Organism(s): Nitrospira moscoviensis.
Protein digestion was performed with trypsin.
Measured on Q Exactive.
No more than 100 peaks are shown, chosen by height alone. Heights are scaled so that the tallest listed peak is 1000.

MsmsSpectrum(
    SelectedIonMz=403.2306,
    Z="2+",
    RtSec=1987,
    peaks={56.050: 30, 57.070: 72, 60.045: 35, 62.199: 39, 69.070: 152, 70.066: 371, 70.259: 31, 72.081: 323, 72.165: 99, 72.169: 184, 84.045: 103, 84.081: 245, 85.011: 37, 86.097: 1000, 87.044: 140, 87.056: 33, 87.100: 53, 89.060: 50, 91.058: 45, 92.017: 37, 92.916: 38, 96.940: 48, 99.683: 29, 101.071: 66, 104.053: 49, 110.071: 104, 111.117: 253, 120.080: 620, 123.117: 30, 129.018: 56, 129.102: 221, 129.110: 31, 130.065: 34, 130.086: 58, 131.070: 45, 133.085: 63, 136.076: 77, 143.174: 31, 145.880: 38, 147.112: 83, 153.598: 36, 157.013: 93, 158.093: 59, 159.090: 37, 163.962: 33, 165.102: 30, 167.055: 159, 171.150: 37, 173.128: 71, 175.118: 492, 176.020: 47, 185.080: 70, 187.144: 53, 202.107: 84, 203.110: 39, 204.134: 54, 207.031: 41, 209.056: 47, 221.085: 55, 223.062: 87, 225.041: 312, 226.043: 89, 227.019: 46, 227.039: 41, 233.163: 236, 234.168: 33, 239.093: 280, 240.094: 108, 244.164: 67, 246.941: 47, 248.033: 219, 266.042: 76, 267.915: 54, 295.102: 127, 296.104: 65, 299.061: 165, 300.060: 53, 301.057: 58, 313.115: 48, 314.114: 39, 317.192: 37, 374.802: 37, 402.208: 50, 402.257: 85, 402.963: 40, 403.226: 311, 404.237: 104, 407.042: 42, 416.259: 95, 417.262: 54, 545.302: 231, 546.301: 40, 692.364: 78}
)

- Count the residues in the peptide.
  Residue count: 7.

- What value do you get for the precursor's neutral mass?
  That works out to 804.447 Da: (m/z − 1.00728) × 2.

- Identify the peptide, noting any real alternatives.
  LFEVAAR
Confidence in the match: secure

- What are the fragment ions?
  imm. L/I (86.097); imm. F (120.080); y1 (175.118); imm. V (72.081); a2 (233.163); y5 (545.302); imm. E-H2O (84.045); y4 (416.259); y6 (692.364); y1-NH3 (158.093); y4 isotope (417.262); imm. L/I isotope (87.100); y5 isotope (546.301); y3 (317.192); a2 isotope (234.168)

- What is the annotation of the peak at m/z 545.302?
  The ion y5 gives the peak at m/z 545.302; it corresponds to the last 5 residues (EVAAR), charge 1+.

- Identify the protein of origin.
  HipA-like C-terminal domain-containing protein (NITMOv2_1462, A0A0K2GAI4), residues 244 to 250.

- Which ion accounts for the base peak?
  At m/z 86.097: imm. L/I, corresponding to the immonium ion of leucine or isoleucine.

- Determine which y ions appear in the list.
  y1, y3, y4, y5 and y6.